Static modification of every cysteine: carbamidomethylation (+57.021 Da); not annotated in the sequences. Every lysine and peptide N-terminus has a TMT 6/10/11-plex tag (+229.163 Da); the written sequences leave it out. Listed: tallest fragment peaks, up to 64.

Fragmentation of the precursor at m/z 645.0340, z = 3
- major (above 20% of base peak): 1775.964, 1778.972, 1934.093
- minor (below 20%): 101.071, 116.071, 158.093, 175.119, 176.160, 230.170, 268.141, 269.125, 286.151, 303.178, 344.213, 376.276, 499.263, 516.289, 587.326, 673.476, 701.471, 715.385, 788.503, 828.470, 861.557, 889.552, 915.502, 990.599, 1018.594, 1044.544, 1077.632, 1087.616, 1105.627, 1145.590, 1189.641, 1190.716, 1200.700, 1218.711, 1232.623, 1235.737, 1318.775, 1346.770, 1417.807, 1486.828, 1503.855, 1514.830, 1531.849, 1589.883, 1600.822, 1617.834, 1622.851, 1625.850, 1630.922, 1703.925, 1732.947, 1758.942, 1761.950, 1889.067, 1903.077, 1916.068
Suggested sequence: NKSTESLQANVQR
Estimated probability: 99%
Mods: only the fixed ones
Theoretical neutral mass: 1932.0794 Da
Backbone bonds with an ion: 12 of 12
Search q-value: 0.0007
Observed mass: 1932.080 Da
Order not fixed by the main ion series: none
Annotation: 175.119: y1 | 303.178: y2 | 516.289: y4 | 587.326: y5 | 715.385: y6 | 828.470: y7 | 915.502: y8 | 1044.544: y9 | 1145.590: y10 | 1232.623: y11 | 1589.883: y12 | 344.213: b1 | 701.471: b2 | 788.503: b3 | 889.552: b4 | 1018.594: b5 | 1105.627: b6 | 1218.711: b7 | 1346.770: b8 | 1417.807: b9 | 1531.849: b10 | 1630.922: b11 | 158.093: y1-NH3 | 286.151: y2-NH3 | 499.263: y4-NH3 | 1087.616: b6-H2O | 1200.700: b7-H2O | 1514.830: b10-NH3 | 673.476: a2 | 861.557: a4 | 990.599: a5 | 1077.632: a6 | 1190.716: a7 | 1318.775: a8 | 1503.855: a10 | 101.071: imm(Q) | 230.170: intact tag

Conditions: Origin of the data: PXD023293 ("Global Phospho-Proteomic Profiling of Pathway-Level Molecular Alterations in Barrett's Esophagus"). Sample organism: Homo sapiens. For digestion, trypsin was used. What were the spectra measured on? Q Exactive HF-X. Multiply charged fragments may be listed at their singly charged m/z, since the data were charge-deconvoluted.